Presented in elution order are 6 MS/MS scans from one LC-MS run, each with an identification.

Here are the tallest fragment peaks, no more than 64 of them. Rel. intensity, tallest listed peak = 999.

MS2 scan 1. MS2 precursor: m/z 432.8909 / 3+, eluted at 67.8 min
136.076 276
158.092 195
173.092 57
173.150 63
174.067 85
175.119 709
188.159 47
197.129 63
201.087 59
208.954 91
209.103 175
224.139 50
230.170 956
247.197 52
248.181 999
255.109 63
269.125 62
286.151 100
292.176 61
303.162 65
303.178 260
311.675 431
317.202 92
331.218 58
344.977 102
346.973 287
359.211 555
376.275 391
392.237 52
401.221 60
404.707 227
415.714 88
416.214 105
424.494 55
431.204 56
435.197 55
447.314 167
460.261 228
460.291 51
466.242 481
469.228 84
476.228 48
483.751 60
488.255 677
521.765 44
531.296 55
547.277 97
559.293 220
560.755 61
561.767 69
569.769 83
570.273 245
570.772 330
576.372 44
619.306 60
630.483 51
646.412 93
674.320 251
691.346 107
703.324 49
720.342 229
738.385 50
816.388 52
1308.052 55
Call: [TMT6plex]-EEADRYQR picked at isotope +1 (99%)
Elemental formula: C51[13C]4H87N16[15N]O19
Order not fixed by the main ion series: none
Explained peaks: 136.076 [immonium Y], 158.092 [y1-NH3], 173.092 [internal EA-CO], 175.119 [y1], 201.087 [internal EA], 230.170 [tag ion], 286.151 [y2-NH3], 303.162 [y4-NH3++], 303.178 [y2], 311.675 [y4++], 331.218 [a1], 359.211 [b1], 404.707 [y6++], 415.714 [b5++], 416.214 [b5++ 13C], 435.197 [internal DRY], 460.261 [a2], 466.242 [y3], 469.228 [y7++], 488.255 [b2], 531.296 [a3], 559.293 [b3], 674.320 [b4], 720.342 [y5-NH3]

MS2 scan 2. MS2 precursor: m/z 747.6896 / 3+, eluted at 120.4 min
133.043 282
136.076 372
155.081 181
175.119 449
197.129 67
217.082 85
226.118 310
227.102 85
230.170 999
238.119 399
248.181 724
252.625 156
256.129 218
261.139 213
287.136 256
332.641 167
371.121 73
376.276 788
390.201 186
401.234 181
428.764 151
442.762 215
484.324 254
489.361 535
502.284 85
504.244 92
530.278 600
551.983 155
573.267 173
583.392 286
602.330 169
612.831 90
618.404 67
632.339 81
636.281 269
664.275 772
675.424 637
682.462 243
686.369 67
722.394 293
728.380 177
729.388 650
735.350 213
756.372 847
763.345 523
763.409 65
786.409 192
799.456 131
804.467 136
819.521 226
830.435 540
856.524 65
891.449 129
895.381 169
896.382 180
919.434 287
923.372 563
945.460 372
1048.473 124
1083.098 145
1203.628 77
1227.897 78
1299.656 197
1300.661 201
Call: [TMT6plex]-GNEPEYEGDDTEGELK[TMT6plex] picked at isotope +1 (99%)
Elemental formula: C89[13C]8H148N20[15N]2O38
Order not fixed by the main ion series: G1-N2, P4-E5, G8-T11
Explained peaks: 136.076 [immonium Y], 230.170 [tag ion], 376.276 [y1], 401.234 [b2], 489.361 [y2], 502.284 [a3], 530.278 [b3], 618.404 [y3], 675.424 [y4], 728.380 [a5], 729.388 [a5 13C], 756.372 [b5], 804.467 [y5], 919.434 [b6], 1048.473 [b7]

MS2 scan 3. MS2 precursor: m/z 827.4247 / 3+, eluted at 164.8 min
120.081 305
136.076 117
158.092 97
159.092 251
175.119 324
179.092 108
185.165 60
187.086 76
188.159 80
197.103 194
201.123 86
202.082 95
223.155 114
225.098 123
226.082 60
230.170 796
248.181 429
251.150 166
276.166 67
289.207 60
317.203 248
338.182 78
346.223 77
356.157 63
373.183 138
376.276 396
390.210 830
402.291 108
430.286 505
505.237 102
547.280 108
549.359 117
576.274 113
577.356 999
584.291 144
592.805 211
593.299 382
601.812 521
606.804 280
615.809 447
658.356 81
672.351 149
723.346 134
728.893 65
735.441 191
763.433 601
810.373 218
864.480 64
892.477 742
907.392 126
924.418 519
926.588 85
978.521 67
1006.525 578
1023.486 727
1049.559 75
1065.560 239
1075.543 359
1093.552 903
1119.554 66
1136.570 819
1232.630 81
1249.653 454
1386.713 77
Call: [TMT6plex]-SLFWENSHLLVNSFADNTR picked at isotope +1 (99%)
Elemental formula: C109[13C]4H168N29[15N]O33
Order not fixed by the main ion series: none
Explained peaks: 120.081 [immonium F], 158.092 [y1-NH3], 159.092 [immonium W], 175.119 [y1], 197.103 [internal SH-CO], 202.082 [internal NS], 223.155 [internal HL-CO], 225.098 [internal SH], 230.170 [tag ion], 251.150 [internal HL], 276.166 [y2], 289.207 [a1], 317.203 [b1], 338.182 [internal SHL], 373.183 [y3-NH3], 390.210 [y3], 402.291 [a2], 430.286 [b2], 505.237 [y4], 549.359 [a3], 576.274 [y5], 577.356 [b3], 606.804 [b8-H2O++], 615.809 [b8++], 672.351 [b9++], 723.346 [y6], 728.893 [b10++], 735.441 [a4], 763.433 [b4], 810.373 [y7], 864.480 [a5], 892.477 [b5], 907.392 [y8-NH3], 924.418 [y8], 978.521 [a6], 1006.525 [b6], 1023.486 [y9], 1065.560 [a7], 1075.543 [b7-H2O], 1093.552 [b7], 1136.570 [y10], 1232.630 [y11-NH3], 1249.653 [y11], 1386.713 [y12]

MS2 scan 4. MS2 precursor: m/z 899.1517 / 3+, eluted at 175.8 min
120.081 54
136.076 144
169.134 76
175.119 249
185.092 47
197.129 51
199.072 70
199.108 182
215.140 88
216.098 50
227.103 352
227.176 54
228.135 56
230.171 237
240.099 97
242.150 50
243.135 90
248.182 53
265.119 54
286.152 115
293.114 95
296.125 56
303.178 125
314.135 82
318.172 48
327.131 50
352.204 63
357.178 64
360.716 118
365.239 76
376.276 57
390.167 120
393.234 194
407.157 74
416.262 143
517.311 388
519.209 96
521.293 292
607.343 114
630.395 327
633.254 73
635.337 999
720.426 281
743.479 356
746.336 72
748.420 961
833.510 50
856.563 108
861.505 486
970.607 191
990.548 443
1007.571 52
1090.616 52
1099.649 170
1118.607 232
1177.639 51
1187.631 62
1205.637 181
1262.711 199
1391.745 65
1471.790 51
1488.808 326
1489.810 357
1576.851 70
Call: [TMT6plex]-YQNILEQSPEYENLLLTLQR picked at isotope +2 (99%)
Elemental formula: C118[13C]4H194N29[15N]O38
Order not fixed by the main ion series: none
Explained peaks: 136.076 [immonium Y], 175.119 [y1], 185.092 [internal SP], 197.129 [internal LT-H2O], 199.108 [internal PE-CO], 215.140 [internal LT], 216.098 [internal QS], 227.103 [internal PE], 227.176 [internal IL], 228.135 [internal NI], 230.171 [tag ion], 242.150 [internal LQ], 243.135 [internal LE], 265.119 [internal EY-CO], 286.152 [y2-NH3], 293.114 [internal EY], 296.125 [internal SPE-H2O], 303.178 [y2], 314.135 [internal SPE], 357.178 [internal ENL], 365.239 [a1], 390.167 [internal PEY], 393.234 [b1], 407.157 [internal YEN], 416.262 [y3], 517.311 [y4], 519.209 [internal PEYE], 521.293 [b2], 607.343 [a3], 630.395 [y5], 633.254 [internal PEYEN], 635.337 [b3], 720.426 [a4], 743.479 [y6], 746.336 [internal PEYENL], 748.420 [b4], 833.510 [a5], 856.563 [y7], 861.505 [b5], 970.607 [y8], 990.548 [b6], 1090.616 [a7], 1099.649 [y9], 1118.607 [b7], 1177.639 [a8], 1187.631 [b8-H2O], 1205.637 [b8], 1262.711 [y10], 1391.745 [y11], 1471.790 [y12-NH3], 1488.808 [y12], 1489.810 [y12 13C]

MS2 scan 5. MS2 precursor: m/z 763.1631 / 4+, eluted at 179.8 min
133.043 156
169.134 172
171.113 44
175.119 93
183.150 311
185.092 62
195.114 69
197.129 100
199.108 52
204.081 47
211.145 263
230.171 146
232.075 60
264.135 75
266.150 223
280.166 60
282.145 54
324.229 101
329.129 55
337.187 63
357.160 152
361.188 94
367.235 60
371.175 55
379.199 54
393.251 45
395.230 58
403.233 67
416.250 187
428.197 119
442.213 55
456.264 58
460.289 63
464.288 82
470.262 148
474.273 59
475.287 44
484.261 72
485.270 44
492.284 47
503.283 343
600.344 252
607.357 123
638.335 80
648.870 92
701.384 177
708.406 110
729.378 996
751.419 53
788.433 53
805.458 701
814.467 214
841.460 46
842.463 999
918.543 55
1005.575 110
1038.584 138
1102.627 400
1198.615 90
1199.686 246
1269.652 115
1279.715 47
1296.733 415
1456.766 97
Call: [TMT6plex]-WSPELPVC[Carbamidomethyl]APIIC[Carbamidomethyl]PPPSIPTFATLR picked at isotope +1 (99%)
Elemental formula: C139[13C]4H223N32[15N]O36S2
Order not fixed by the main ion series: P3-E4, P6-V7, P10-I12, A22-L24
Explained peaks: 133.043 [immonium C(cam)], 169.134 [internal PV-CO], 171.113 [internal PT-CO], 175.119 [y1], 183.150 [internal LP-CO], 185.092 [internal SP], 195.114 [internal PP], 197.129 [internal PV], 199.108 [internal PT], 204.081 [internal C[Carbamidomethyl]A-CO], 211.145 [internal LP], 230.171 [tag ion], 232.075 [internal C[Carbamidomethyl]A], 264.135 [internal PPS-H2O], 282.145 [internal PPS], 324.229 [internal PII], 329.129 [internal C[Carbamidomethyl]AP], 357.160 [internal PVC[Carbamidomethyl]], 371.175 [internal IC[Carbamidomethyl]P], 379.199 [internal PPPS], 395.230 [internal PPSI], 403.233 [y7++], 416.250 [b1], 428.197 [internal PVC[Carbamidomethyl]A], 442.213 [internal C[Carbamidomethyl]API], 460.289 [y4], 475.287 [a2], 484.261 [internal PIIC[Carbamidomethyl]], 485.270 [b2-H2O], 492.284 [internal PPPSI], 503.283 [b2], 607.357 [y5], 638.335 [internal PVC[Carbamidomethyl]API], 648.870 [y12++], 701.384 [a4], 708.406 [y6], 729.378 [b4], 788.433 [y7-NH3], 805.458 [y7], 814.467 [a5], 842.463 [b5], 918.543 [y8], 1005.575 [y9], 1038.584 [b7], 1102.627 [y10], 1198.615 [b8], 1199.686 [y11], 1269.652 [b9], 1279.715 [y12-NH3], 1296.733 [y12], 1456.766 [y13]

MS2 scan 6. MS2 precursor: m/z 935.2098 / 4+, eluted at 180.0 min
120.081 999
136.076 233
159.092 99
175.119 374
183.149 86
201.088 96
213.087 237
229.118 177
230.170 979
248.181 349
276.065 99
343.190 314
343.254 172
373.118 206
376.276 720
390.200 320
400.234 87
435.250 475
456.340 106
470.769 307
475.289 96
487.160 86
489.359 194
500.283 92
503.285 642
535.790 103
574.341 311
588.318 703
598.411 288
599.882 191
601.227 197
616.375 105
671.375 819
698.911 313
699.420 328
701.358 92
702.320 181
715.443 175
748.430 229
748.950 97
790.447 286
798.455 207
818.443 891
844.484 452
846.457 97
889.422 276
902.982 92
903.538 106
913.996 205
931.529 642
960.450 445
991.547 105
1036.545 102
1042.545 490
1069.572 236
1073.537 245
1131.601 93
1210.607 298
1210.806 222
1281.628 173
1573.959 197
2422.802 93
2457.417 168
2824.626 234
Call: [TMT6plex]-C[Carbamidomethyl]LPAFLPDC[Carbamidomethyl]LDLETLGHC[Carbamidomethyl]LAHLAGMGGSPVER picked at isotope +2 (90%)
Elemental formula: C159[13C]4H260N43[15N]O48S4
Order not fixed by the main ion series: P3-A4, P7-L19, G24-M25, G26-S28, P29-E31
Explained peaks: 120.081 [immonium F], 175.119 [y1], 230.170 [tag ion], 373.118 [internal PDC[Carbamidomethyl]], 390.200 [b1], 475.289 [a2], 500.283 [y4], 503.285 [b2], 601.227 [internal PDC[Carbamidomethyl]LD], 671.375 [b4], 701.358 [y7], 790.447 [a5], 818.443 [b5], 889.422 [y9], 903.538 [a6], 931.529 [b6], 960.450 [y10], 1073.537 [y11], 1210.607 [y12], 1281.628 [y13]

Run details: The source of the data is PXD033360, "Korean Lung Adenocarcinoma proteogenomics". Species of origin: Homo sapiens. Recorded for this sample: material: lung tissue; clinical group: never-smoker lung adenocarcinoma without EGFR or ALK alteration; extract: tryptic peptides, high-pH reversed-phase fraction, global proteome; fraction: 20. Enzyme: trypsin. The peptide ions were fragmented by HCD; the mass spectrometer was Q Exactive.